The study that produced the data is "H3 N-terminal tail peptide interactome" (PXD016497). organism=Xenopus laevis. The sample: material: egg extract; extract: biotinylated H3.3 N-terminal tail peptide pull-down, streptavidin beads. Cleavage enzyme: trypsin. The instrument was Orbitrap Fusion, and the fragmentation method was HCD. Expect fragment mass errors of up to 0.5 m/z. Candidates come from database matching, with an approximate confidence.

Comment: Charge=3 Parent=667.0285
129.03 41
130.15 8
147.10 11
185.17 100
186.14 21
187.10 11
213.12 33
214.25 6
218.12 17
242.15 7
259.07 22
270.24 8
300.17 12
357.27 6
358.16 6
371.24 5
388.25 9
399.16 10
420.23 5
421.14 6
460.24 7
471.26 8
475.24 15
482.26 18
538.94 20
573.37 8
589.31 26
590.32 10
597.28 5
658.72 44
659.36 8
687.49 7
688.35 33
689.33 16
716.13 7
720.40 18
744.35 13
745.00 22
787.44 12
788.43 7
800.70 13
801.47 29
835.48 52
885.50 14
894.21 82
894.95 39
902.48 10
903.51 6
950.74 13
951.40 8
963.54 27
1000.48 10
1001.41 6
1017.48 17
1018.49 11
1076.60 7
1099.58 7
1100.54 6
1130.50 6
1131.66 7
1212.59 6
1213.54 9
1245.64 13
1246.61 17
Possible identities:
#1 VIGELGGKDLDDVVNSGLAK, near certain
Elemental formula: C86H147N23O31
Matched intensity: 54%
Protein: Large ribosomal subunit protein P2 (rplp2l.S, A4FVF5)
Location: 42-61
Taxon: Xenopus laevis
Order taken from the database: G17-L18
Marked peaks:
129.03 41 "y1-H2O+"
130.15 8 "?"
147.10 11 "y1+"
185.17 100 "a2+"
186.14 21 "?"
187.10 11 "?"
213.12 33 "b2+"
214.25 6 "?"
218.12 17 "y2+"
242.15 7 "a3+"
259.07 22 "?"
270.24 8 "b3+"
300.17 12 "?"
357.27 6 "?"
358.16 6 "?"
371.24 5 "?"
388.25 9 "y4+"
399.16 10 "b4+"
420.23 5 "?"
421.14 6 "?"
460.24 7 "?"
471.26 8 "?"
475.24 15 "y5+"
482.26 18 "?"
538.94 20 "?"
573.37 8 "?"
589.31 26 "y6+"
590.32 10 "y6+ isotope"
597.28 5 "?"
658.72 44 "?"
659.36 8 "?"
687.49 7 "y13++"
688.35 33 "y7+"
689.33 16 "y7+ isotope"
716.13 7 "y14++"
720.40 18 "?"
744.35 13 "y15++"
745.00 22 "?"
787.44 12 "y8+"
788.43 7 "y8+ isotope"
800.70 13 "y16++"
801.47 29 "?"
835.48 52 "?"
885.50 14 "?"
894.21 82 "y18++"
894.95 39 "?"
902.48 10 "y9+"
903.51 6 "y9+ isotope"
950.74 13 "y19++"
951.40 8 "?"
963.54 27 "?"
1000.48 10 "y10-NH3+"
1001.41 6 "y10-NH3+ isotope"
1017.48 17 "y10+"
1018.49 11 "y10+ isotope"
1076.60 7 "?"
1099.58 7 "?"
1100.54 6 "?"
1130.50 6 "y11+"
1131.66 7 "?"
1212.59 6 "b12+"
1213.54 9 "?"
1245.64 13 "y12+"
1246.61 17 "?"